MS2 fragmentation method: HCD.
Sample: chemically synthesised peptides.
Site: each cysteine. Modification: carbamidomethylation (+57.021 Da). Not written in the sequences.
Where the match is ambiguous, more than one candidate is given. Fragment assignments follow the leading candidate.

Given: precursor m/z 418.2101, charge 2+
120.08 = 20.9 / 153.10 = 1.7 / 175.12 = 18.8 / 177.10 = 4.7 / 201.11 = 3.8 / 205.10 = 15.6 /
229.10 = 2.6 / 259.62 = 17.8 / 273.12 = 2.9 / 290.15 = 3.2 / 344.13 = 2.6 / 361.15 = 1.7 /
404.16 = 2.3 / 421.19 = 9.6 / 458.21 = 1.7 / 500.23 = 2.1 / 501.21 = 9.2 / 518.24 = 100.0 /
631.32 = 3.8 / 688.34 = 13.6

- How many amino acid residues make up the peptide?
  The peptide is 7 residues long.

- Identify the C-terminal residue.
  Arginine (R)

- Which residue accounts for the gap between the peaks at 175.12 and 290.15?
  Taking the difference yields 115.03, in agreement with aspartate (D), residue mass 115.03.

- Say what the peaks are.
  {"y1": 175.12, "y2": 290.15, "y3": 421.19, "y4": 518.24, "y4++": 259.62, "y5": 631.32, "y6": 688.34, "b2": 205.10, "y2-NH3": 273.12, "y3-NH3": 404.16, "y4-H2O": 500.23, "y4-NH3": 501.21, "a2": 177.10, "internal-PM-CO": 201.11, "internal-PM": 229.10, "internal-PMD": 344.13, "imm. F": 120.08}

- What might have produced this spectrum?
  {"FGIPMDR": "99%"}

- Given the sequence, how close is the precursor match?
  The m/z calculates to 418.2102, so the error is -0.2 ppm.

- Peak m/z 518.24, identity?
  m/z 518.24 is labelled y4, which refers to the last 4 residues (PMDR), charge 1+.

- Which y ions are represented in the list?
  y1, y2, y3, y4, y5 and y6.

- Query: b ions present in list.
  b2.